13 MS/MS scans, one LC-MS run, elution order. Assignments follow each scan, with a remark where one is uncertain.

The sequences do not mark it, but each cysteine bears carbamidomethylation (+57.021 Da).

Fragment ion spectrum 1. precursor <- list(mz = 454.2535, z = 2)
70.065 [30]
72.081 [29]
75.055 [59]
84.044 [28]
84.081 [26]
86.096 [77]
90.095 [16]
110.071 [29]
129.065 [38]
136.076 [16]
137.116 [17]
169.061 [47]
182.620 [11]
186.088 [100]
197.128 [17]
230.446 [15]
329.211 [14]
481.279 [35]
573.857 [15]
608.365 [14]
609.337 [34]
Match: unknown

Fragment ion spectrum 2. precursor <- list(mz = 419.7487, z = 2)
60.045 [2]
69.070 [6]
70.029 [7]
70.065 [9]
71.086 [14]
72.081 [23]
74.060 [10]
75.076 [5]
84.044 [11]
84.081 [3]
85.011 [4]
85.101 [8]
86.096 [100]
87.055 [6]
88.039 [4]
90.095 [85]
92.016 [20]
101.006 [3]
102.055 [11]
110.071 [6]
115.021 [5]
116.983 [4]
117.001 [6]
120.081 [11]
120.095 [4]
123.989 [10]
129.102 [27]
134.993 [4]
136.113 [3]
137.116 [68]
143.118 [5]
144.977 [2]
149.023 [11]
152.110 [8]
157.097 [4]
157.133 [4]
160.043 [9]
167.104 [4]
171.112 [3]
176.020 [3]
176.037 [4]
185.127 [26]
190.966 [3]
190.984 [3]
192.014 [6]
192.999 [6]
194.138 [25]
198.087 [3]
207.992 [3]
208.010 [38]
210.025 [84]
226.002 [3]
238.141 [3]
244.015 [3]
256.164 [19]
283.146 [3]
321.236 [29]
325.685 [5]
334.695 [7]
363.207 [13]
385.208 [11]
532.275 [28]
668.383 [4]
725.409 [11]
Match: IGK(+8.01)FEAR(+10.01), 99%
Chemical formula: C25[13C]12H61N5[15N]6O10 | Calculated mass: 837.4828 Da | Precursor error: +0.1 ppm | Cleavages seen: 6 of 6 | Residues the ladder does not order: none
Explained peaks: [(185.127, "y1"), (256.164, "y2"), (385.208, "y3"), (532.275, "y4"), (668.383, "y5"), (334.695, "y5²⁺"), (725.409, "y6"), (363.207, "y6²⁺"), (171.112, "b2"), (143.118, "a2"), (84.044, "imm E-H2O"), (86.096, "imm L/I"), (102.055, "imm E"), (120.081, "imm F")]

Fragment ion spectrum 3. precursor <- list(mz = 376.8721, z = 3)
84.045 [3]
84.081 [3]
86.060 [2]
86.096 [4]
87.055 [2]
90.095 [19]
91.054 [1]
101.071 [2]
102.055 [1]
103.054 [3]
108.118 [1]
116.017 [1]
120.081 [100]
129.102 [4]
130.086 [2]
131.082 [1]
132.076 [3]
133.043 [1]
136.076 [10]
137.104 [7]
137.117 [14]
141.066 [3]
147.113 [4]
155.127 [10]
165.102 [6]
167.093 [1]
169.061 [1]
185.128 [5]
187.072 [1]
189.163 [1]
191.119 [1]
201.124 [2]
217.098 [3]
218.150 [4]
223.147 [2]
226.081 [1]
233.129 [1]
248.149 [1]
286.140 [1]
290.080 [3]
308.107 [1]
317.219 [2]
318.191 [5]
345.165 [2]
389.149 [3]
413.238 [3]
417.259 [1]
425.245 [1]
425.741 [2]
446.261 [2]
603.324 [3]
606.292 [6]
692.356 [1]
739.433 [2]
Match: FNQK(+8.01)GEVYK(+8.01), 65%
Explained peaks: [(155.127, "y1"), (318.191, "y2"), (417.259, "y3"), (603.324, "y5"), (739.433, "y6"), (137.117, "y1-H2O"), (425.245, "y7-H2O²⁺"), (425.741, "y7-NH3²⁺"), (169.061, "internal GE-H2O"), (187.072, "internal GE"), (286.140, "internal GEV"), (84.045, "imm E-H2O"), (87.055, "imm N"), (101.071, "imm Q"), (102.055, "imm E"), (120.081, "imm F"), (136.076, "imm Y")]

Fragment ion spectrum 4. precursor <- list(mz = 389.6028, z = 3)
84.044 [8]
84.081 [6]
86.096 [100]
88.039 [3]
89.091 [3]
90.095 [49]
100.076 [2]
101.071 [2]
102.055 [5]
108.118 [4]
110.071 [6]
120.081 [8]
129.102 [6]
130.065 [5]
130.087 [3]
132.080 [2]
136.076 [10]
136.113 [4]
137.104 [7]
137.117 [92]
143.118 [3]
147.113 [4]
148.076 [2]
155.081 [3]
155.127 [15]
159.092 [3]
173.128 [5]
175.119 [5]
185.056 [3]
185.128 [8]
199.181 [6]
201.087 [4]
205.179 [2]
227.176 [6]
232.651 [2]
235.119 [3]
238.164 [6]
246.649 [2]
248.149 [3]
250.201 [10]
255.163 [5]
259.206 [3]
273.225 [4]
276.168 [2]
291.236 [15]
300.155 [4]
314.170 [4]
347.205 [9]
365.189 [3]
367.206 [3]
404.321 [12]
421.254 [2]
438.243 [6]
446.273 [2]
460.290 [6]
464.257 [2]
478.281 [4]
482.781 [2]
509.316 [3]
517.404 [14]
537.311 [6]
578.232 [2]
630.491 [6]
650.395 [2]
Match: TK(+8.01)EAVLLLK(+8.01)K(+8.01), 99%
Chemical formula: C35[13C]18H99N7[15N]6O14 | Calculated mass: 1165.7860 Da | Precursor error: +0.5 ppm | Cleavages seen: 8 of 9 | Residues the ladder does not order: T1-K2
Explained peaks: [(155.127, "y1"), (291.236, "y2"), (404.321, "y3"), (517.404, "y4"), (259.206, "y4²⁺"), (630.491, "y5"), (238.164, "b2"), (367.206, "b3"), (438.243, "b4"), (537.311, "b5"), (650.395, "b6"), (137.117, "y1-H2O"), (273.225, "y2-H2O"), (509.316, "a5"), (300.155, "internal EAV"), (84.044, "imm E-H2O"), (86.096, "imm L/I"), (102.055, "imm E")]

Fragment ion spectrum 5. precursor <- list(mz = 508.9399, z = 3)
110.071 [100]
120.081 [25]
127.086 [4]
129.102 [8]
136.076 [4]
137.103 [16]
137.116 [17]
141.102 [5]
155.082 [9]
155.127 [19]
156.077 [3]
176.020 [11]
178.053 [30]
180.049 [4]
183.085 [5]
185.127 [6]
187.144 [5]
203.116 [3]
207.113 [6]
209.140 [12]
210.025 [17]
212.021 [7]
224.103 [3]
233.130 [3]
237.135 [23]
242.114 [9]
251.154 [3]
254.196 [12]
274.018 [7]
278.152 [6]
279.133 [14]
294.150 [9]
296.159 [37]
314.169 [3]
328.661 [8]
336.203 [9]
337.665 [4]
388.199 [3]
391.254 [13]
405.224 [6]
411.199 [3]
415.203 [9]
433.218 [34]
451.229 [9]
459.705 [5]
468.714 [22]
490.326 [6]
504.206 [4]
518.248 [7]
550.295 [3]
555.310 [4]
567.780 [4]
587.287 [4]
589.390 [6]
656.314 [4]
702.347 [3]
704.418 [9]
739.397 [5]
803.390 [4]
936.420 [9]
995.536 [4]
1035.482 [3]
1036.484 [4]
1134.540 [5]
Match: ER(+10.01)HPGSFDVVHVK(+8.01), 99%
Chemical formula: C55[13C]12H103N15[15N]6O19 | Calculated mass: 1523.7964 Da | Precursor error: +1.0 ppm | Cleavages seen: 11 of 12 | Residues the ladder does not order: E1-R2
Explained peaks: [(155.127, "y1"), (254.196, "y2"), (391.254, "y3"), (490.326, "y4"), (589.390, "y5"), (704.418, "y6"), (995.536, "y9"), (296.159, "b2"), (433.218, "b3"), (587.287, "b5"), (294.150, "b5²⁺"), (337.665, "b6²⁺"), (411.199, "b7²⁺"), (936.420, "b8"), (468.714, "b8²⁺"), (1035.482, "b9"), (518.248, "b9²⁺"), (567.780, "b10²⁺"), (137.116, "y1-H2O"), (278.152, "b2-H2O"), (279.133, "b2-NH3"), (415.203, "b3-H2O"), (656.314, "b6-H2O"), (328.661, "b6-H2O²⁺"), (803.390, "b7-H2O"), (459.705, "b8-H2O²⁺"), (405.224, "a3"), (127.086, "internal PG-CO"), (155.082, "internal PG"), (209.140, "internal VH-CO"), (224.103, "internal PGS-H2O"), (237.135, "internal VH"), (242.114, "internal PGS"), (314.169, "internal DVV"), (336.203, "internal VVH"), (451.229, "internal DVVH"), (504.206, "internal PGSFD"), (110.071, "imm H"), (120.081, "imm F")]

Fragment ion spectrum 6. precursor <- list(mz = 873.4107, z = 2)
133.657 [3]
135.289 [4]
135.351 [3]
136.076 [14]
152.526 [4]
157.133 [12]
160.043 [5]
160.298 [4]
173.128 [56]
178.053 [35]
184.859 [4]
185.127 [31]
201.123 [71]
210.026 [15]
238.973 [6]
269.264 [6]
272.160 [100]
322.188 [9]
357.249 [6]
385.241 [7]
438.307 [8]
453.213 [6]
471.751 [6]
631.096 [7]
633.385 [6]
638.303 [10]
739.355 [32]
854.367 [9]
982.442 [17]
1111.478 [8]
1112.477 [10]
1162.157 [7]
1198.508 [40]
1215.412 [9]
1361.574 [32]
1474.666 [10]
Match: TVAIYSEQDTGQMHR(+10.01), 99%
Chemical formula: C66[13C]6H114N18[15N]4O26S | Calculated mass: 1744.8078 Da | Precursor error: -0.5 ppm | Cleavages seen: 11 of 14 | Residues the ladder does not order: T1-V2, G11-M13
Explained peaks: [(185.127, "y1"), (322.188, "y2"), (638.303, "y5"), (739.355, "y6"), (854.367, "y7"), (982.442, "y8"), (1111.478, "y9"), (1198.508, "y10"), (1361.574, "y11"), (1474.666, "y12"), (201.123, "b2"), (272.160, "b3"), (385.241, "b4"), (173.128, "a2"), (357.249, "a4"), (136.076, "imm Y"), (1112.477, "y9 13C")]

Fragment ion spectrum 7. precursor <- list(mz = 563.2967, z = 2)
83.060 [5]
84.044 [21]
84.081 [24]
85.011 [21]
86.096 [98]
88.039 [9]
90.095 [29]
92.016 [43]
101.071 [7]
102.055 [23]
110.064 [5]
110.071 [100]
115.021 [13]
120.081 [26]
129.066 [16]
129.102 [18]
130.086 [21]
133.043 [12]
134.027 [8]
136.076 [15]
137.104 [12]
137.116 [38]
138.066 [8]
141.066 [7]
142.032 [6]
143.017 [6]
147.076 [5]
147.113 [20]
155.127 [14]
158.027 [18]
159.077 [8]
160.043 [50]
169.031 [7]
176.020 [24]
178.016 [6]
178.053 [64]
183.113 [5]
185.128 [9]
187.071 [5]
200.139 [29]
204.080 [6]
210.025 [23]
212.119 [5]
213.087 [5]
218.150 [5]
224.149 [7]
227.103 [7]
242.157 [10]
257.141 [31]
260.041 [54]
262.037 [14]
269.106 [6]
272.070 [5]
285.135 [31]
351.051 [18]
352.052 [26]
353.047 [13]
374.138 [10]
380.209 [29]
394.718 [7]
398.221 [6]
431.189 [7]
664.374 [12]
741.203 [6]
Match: HFLPEM(+15.99)LSK(+8.01), 30%
Explained peaks: [(155.127, "y1"), (242.157, "y2"), (285.135, "b2"), (398.221, "b3"), (137.116, "y1-H2O"), (224.149, "y2-H2O"), (664.374, "y6-CH4SO"), (380.209, "b3-H2O"), (257.141, "a2"), (374.138, "internal PEM(+15.99)"), (84.044, "imm E-H2O"), (86.096, "imm L/I"), (102.055, "imm E"), (110.071, "imm H"), (120.081, "imm F")]

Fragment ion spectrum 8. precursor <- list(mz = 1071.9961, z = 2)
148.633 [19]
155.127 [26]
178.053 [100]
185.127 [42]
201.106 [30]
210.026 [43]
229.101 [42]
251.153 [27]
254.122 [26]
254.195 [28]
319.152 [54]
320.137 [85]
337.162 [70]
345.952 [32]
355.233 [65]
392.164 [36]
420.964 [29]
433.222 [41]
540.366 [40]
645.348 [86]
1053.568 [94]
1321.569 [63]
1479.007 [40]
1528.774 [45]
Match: QAHLCVLASNCDEPMYVK(+8.01), 90%
Chemical formula: C84[13C]6H143N23[15N]2O29S3 | Calculated mass: 2141.9788 Da | Precursor error: -0.5 ppm | Cleavages seen: 5 of 17 | Residues the ladder does not order: Q1-H3, L4-L7, A8-E13, P14-Y16
Explained peaks: [(155.127, "y1"), (254.195, "y2"), (645.348, "y5"), (1321.569, "y11"), (337.162, "b3"), (319.152, "b3-H2O"), (320.137, "b3-NH3"), (433.222, "b4-NH3"), (392.164, "internal PMY")]

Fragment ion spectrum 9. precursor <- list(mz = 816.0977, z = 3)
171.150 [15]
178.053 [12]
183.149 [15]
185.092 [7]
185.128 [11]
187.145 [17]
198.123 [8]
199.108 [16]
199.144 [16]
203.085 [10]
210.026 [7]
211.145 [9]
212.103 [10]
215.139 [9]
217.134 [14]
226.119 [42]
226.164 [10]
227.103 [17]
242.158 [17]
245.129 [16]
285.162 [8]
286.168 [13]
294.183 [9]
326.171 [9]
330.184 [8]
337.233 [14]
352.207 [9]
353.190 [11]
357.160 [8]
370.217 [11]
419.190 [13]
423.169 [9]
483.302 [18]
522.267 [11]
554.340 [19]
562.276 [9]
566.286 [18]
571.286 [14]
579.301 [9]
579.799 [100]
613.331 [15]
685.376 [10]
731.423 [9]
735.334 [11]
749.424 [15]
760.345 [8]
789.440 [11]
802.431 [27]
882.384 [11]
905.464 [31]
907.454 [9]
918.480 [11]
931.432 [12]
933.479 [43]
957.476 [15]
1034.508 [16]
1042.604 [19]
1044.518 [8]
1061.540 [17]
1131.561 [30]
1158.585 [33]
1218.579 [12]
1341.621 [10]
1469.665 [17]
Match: K(+8.01)VTPIDSPPVWSPEGYMALQSK(+8.01), 90%
Chemical formula: C99[13C]12H172N22[15N]4O33S | Calculated mass: 2445.2585 Da | Precursor error: +5.2 ppm | Cleavages seen: 12 of 21 | Residues the ladder does not order: K1-T3, P4-S7, P8-V10, G15-Y16, S21-K22
Explained peaks: [(242.158, "y2"), (370.217, "y3"), (483.302, "y4"), (554.340, "y5"), (685.376, "y6"), (905.464, "y8"), (1034.508, "y9"), (1131.561, "y10"), (566.286, "y10²⁺"), (1218.579, "y11"), (337.233, "b3"), (749.424, "b7"), (1042.604, "b10"), (352.207, "y3-H2O"), (353.190, "y3-NH3"), (731.423, "b7-H2O"), (294.183, "internal PPV"), (326.171, "internal PID"), (423.169, "internal GYMA")]

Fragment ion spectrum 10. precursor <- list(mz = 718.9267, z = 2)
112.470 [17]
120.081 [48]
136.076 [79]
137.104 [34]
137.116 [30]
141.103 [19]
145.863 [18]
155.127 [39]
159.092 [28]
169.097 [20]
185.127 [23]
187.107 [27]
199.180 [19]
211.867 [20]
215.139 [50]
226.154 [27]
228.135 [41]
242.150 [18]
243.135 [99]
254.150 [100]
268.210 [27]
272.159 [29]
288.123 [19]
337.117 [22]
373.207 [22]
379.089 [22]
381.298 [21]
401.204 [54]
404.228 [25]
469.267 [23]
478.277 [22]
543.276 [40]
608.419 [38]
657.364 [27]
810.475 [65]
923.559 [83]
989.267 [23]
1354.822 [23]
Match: GTIEILSDVQLIK(+8.01), 99%
Chemical formula: C58[13C]6H113N13[15N]2O21 | Calculated mass: 1435.8377 Da | Precursor error: +0.8 ppm | Cleavages seen: 8 of 12 | Residues the ladder does not order: G1-I3, S7-D8, V9-Q10
Explained peaks: [(155.127, "y1"), (268.210, "y2"), (381.298, "y3"), (608.419, "y5"), (810.475, "y7"), (923.559, "y8"), (272.159, "b3"), (401.204, "b4"), (137.116, "y1-H2O"), (254.150, "b3-H2O"), (373.207, "a4")]

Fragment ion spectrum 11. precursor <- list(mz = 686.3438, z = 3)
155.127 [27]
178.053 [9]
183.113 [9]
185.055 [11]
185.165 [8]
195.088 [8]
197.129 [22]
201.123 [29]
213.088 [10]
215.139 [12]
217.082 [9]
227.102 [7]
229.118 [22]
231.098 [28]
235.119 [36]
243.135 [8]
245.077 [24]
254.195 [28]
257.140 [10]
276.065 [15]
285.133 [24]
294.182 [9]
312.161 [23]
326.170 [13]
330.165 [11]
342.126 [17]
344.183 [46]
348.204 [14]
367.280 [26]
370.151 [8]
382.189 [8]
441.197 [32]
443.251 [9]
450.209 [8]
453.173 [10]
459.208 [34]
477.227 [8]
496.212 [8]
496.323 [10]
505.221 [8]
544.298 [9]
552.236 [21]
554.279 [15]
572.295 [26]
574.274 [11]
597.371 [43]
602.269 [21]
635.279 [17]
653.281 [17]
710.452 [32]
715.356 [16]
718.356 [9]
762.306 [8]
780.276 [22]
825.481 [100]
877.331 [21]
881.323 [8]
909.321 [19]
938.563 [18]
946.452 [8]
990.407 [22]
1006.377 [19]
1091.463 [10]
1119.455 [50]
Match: IPHFGYCDEIDLTELVK(+8.01), 99%
Chemical formula: C87[13C]6H141N19[15N]2O29S | Calculated mass: 2056.0067 Da | Precursor error: +1.4 ppm | Cleavages seen: 11 of 16 | Residues the ladder does not order: I1-H3, F4-Y6, C7-D8
Explained peaks: [(155.127, "y1"), (254.195, "y2"), (367.280, "y3"), (496.323, "y4"), (597.371, "y5"), (710.452, "y6"), (825.481, "y7"), (938.563, "y8"), (348.204, "b3"), (715.356, "b6"), (990.407, "b8"), (1119.455, "b9"), (1091.463, "a9"), (326.170, "internal LTE-H2O"), (330.165, "internal DLT"), (344.183, "internal LTE"), (382.189, "internal PHF"), (443.251, "internal IDLT"), (459.208, "internal DLTE"), (505.221, "internal HFGY"), (602.269, "internal PHFGY"), (762.306, "internal PHFGYC")]

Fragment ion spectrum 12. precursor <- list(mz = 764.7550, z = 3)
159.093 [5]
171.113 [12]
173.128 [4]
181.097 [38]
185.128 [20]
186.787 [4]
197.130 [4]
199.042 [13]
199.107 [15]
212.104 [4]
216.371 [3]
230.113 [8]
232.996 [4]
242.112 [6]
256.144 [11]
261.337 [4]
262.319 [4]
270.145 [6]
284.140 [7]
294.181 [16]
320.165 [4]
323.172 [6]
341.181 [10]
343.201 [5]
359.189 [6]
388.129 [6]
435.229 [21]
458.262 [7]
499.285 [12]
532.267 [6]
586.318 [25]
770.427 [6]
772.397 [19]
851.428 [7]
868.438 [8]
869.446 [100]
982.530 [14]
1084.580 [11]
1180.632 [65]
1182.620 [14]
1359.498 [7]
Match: IASSIVAQTAGIPTLPWSGSGLR(+10.01), 90%
Chemical formula: C96[13C]6H168N24[15N]4O31 | Calculated mass: 2291.2513 Da | Precursor error: -3.5 ppm | Cleavages seen: 8 of 22 | Residues the ladder does not order: I1-A2, I5-I12, P13-T14, G19-R23
Explained peaks: [(499.285, "y5"), (586.318, "y6"), (772.397, "y7"), (869.446, "y8"), (435.229, "y8²⁺"), (982.530, "y9"), (1180.632, "y11"), (185.128, "b2"), (359.189, "b4"), (851.428, "y8-H2O"), (341.181, "b4-H2O"), (171.113, "internal VA"), (181.097, "internal PT-H2O"), (199.107, "internal PT"), (212.104, "internal QT-H2O"), (230.113, "internal QT"), (256.144, "internal PW-CO"), (284.140, "internal PW"), (159.093, "imm W")]

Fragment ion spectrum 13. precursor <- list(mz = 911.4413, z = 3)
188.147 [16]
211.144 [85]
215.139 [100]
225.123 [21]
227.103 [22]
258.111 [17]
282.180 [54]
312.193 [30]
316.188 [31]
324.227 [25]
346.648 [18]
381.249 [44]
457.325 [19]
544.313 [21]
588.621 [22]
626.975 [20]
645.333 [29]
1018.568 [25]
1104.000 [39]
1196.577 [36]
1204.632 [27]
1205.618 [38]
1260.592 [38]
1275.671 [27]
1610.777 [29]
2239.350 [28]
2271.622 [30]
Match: TLTPIIQEYFEHGDTNEVAEM(+15.99)LR(+10.01), 60%
Explained peaks: [(645.333, "y5"), (1260.592, "y11"), (1104.000, "y18²⁺"), (215.139, "b2"), (316.188, "b3"), (381.249, "y3-CH4SO"), (1196.577, "y11-CH4SO"), (312.193, "internal LTP"), (324.227, "internal PII")]

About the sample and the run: In terms of species, the sample is from Homo sapiens. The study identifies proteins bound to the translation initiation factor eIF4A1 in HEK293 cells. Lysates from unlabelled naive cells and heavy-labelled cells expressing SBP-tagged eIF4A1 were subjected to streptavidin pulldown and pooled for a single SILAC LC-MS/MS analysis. Recorded for this sample: strain: HEK293; material: cells; extract: streptavidin pulldown; silac mix: light naive cells vs heavy SBP-tagged eIF4A1-expressing cells. enzyme=trypsin. The measurements were made on Q Exactive.